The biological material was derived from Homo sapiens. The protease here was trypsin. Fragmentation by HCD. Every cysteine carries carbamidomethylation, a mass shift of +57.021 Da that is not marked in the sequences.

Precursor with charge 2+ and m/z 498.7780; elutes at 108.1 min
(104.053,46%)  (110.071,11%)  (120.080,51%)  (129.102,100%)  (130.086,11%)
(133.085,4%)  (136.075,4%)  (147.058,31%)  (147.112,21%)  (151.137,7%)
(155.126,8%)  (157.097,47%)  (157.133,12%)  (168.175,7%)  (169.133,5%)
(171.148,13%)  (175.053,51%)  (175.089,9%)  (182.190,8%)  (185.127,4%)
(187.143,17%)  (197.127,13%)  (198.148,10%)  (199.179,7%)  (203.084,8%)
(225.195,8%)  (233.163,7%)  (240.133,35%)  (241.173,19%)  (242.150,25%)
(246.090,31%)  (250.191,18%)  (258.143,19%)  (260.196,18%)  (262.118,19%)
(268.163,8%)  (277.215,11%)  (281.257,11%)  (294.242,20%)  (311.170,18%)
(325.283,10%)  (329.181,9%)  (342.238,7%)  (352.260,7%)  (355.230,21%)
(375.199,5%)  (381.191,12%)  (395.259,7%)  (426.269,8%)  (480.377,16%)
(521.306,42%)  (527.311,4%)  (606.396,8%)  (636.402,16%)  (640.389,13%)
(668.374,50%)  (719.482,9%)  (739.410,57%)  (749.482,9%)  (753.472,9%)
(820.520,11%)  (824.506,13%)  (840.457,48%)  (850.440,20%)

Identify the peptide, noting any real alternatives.
1) [Carbamyl]-LTAFGGFLK, confident

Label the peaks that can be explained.
147.112 [y1 +K], 260.196 [y2 +L], 521.306 [y5 +GGF], 668.374 [y6 +F], 739.410 [y7 +A], 840.457 [y8 +T], 157.097 [b1 +[Carbamyl]-L], 258.143 [b2 +T], 329.181 [b3 +A], 850.440 [b8], 130.086 [y1-17], 240.133 [b2-18], 311.170 [b3-18], 129.102 [a1], 262.118 [int(FGG)], 375.199 [int(GGFL)], 120.080 [F immonium]

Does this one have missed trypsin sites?
None present.

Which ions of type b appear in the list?
b1, b2, b3 and b8.

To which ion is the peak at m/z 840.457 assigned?
The ion y8 accounts for m/z 840.457: the last 8 residues (TAFGGFLK), charge 1+.

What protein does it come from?
Laminin subunit alpha-1 (LAMA1, P25391), residues 580 to 588.